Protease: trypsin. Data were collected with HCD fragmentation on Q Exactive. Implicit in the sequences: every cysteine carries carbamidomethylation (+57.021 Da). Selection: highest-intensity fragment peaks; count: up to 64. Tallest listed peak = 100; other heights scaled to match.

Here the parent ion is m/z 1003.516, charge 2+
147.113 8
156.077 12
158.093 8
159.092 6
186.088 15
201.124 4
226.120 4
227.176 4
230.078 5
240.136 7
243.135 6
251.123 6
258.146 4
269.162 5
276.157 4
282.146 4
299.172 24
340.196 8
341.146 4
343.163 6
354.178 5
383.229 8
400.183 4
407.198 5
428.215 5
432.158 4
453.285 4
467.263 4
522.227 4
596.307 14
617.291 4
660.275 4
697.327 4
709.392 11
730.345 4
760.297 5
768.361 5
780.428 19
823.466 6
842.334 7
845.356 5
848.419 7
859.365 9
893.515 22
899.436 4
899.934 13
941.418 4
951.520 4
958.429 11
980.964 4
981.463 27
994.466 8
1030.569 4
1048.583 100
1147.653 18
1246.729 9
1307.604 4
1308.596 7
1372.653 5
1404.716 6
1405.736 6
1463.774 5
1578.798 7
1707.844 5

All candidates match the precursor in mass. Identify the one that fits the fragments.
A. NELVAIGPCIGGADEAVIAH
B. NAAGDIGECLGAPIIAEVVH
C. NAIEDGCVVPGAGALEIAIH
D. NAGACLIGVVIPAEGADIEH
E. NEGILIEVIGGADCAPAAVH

NAIEDGCVVPGAGALEIAIH, option C. Matching the b and y ions to the spectrum gives 2 for A, 2 for B, 18 for C, 2 for D and 1 for E.

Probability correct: 0.99
Fragment matches: 156.077 (y1); 269.162 (y2); 340.196 (y3); 453.285 (y4); 823.466 (y8); 951.520 (y10); 1048.583 (y11); 1147.653 (y12); 1246.729 (y13); 1463.774 (y15); 1578.798 (y16); 1707.844 (y17); 186.088 (b2); 299.172 (b3); 428.215 (b4); 760.297 (b7); 859.365 (b8); 958.429 (b9); 467.263 (y10-H2O++); 1030.569 (y11-H2O); 282.146 (b3-NH3); 842.334 (b8-NH3); 158.093 (a2); 226.120 (PGA internal); 243.135 (IE internal); 354.178 (PGAGA internal); 432.158 (DGCV internal)